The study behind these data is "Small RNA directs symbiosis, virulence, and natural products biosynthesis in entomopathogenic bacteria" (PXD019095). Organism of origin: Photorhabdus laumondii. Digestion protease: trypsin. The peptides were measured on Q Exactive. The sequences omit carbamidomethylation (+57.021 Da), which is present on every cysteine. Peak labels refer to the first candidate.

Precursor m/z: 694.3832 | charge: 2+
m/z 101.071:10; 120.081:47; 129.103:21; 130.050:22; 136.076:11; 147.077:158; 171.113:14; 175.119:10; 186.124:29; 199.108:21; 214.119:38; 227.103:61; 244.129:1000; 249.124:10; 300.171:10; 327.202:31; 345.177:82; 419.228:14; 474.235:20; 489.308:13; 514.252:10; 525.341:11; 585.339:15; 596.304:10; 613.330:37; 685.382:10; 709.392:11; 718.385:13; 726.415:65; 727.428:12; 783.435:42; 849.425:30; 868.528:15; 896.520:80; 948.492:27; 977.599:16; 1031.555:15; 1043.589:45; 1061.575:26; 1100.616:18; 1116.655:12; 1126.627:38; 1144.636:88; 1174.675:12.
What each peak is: 147.077 (y1 +Q), 244.129 (y2 +P), 345.177 (y3 +T), 613.330 (b5), 726.415 (b6 +I), 783.435 (b7 +G), 896.520 (b8 +I), 1043.589 (b9 +F), 1144.636 (b10 +T), 130.050 (y1-NH3), 227.103 (y2-NH3), 474.235 (y4-H2O), 596.304 (b5-NH3), 709.392 (b6-NH3), 1126.627 (b10-H2O), 585.339 (a5), 868.528 (a8), 1116.655 (a10), 685.382 (prec-H2O²⁺), 171.113 (int(IG)), 199.108 (int(TP)), 249.124 (int(FT)), 419.228 (int(GIFT)), 101.071 (imm. Q), 120.081 (imm. F), 727.428 (b6 iso1)
Best candidate: KQEQVIGIFTPQ, 99%
Formula: C63H102N16O19
Calculated monoisotopic mass: 1386.7507 Da
Intensity explained: 85%
Bond coverage: 7 of 11
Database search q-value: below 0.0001
Organism: Photorhabdus laumondii